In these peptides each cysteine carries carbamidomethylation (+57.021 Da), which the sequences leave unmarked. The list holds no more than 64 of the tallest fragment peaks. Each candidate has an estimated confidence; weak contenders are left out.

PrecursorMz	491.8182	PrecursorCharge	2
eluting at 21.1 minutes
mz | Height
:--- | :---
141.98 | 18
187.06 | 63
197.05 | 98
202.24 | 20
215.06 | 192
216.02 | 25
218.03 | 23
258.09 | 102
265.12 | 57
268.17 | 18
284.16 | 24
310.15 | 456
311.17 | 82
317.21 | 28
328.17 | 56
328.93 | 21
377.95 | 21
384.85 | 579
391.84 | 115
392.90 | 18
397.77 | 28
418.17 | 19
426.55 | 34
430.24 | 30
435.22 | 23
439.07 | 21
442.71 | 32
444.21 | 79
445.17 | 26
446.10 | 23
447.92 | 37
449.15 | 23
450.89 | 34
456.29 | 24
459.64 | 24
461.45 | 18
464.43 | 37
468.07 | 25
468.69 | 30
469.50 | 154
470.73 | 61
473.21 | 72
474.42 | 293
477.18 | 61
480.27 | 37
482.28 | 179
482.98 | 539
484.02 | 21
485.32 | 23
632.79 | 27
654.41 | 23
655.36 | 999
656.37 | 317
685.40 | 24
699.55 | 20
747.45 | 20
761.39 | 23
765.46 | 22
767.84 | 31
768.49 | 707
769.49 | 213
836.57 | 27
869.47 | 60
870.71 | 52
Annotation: 187.06 (a2), 197.05 (b2-H2O), 215.06 (b2), 218.03 (y2), 310.15 (b3-H2O), 317.21 (y3), 328.17 (b3), 384.85 (y7^2), 430.24 (y4), 435.22 (y8^2), 482.98 (prec-H2O^2), 655.36 (y6), 656.37 (y6 iso1), 747.45 (b7-H2O), 765.46 (b7), 768.49 (y7), 769.49 (y7 iso1), 836.57 (b8), 869.47 (y8)
Candidates:
1. ITLPQIVAK (0.99)
Monoisotopic mass: 981.6223 Da; Intensity explained: 68%; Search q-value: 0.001; Order not fixed by the main ion series: P4-Q5

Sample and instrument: Species sampled: Vibrio cholerae. Experimental condition: strain: N16961 (El Tor O1); material: culture supernatant; genotype: wild type; medium: LB broth; fraction: gel segment 10. The proteins were cleaved with trypsin. MS/MS acquired on LTQ Orbitrap Velos. Fragment m/z values are accurate only to about 0.5.